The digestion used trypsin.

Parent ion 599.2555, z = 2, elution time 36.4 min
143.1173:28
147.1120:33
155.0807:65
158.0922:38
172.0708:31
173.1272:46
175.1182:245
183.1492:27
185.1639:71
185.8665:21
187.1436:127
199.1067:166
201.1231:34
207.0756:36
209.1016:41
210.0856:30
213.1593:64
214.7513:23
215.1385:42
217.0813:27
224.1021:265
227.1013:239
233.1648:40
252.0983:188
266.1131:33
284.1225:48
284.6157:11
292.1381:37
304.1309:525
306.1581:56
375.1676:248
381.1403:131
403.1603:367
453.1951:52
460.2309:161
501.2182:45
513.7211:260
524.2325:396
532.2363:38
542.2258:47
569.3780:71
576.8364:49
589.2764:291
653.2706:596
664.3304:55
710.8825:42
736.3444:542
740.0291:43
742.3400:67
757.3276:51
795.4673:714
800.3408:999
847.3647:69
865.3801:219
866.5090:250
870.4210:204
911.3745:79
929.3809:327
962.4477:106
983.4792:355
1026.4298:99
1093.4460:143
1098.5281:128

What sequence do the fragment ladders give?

The 2+ precursor ion, m/z 599.2555, has neutral mass 1196.496 Da.

y series, read from the C-terminus, beginning at water plus a proton (19.018):
y1 175.1182: +156.1004 = R
y2 306.1581: +131.0399 = M
y3 453.1951: +147.0370 = M(+15.99)
y4 524.2325: +71.0374 = A
y5 653.2706: +129.0381 = E
y6 800.3408: +147.0702 = F
y7 929.3809: +129.0401 = E
y8 1026.4298: +97.0489 = P
Step from the final y ion to the whole peptide (MH+): 171.07 = a mass that would fit G + N

These steps get as far as {171.07}PEFEAM[Oxidation]MR, leaving the gaps open.

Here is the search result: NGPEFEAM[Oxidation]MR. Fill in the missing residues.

The gap of 171.07 is NG, calculated 171.064.
Its calculated mass is 1196.495 Da, and the precursor gives 1196.496.

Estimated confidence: 95%
Alternative assignments: NGPEFEAMM[Oxidation]R - 5%
Identified fragments, assuming the first:
158.09 y1-NH3+
172.07 b2+
175.12 y1+
252.10 b3-NH3+
266.11 int GPE-H2O
284.12 int GPE
306.16 y2+
381.14 b4-NH3+
453.20 y3+
460.23 y4-CH4SO+
513.72 y8++
524.23 y4+
542.23 y9++
589.28 y5-CH4SO+
653.27 y5+
736.34 y6-CH4SO+
800.34 y6+
865.38 y7-CH4SO+
911.37 y7-H2O+
929.38 y7+
1026.43 y8+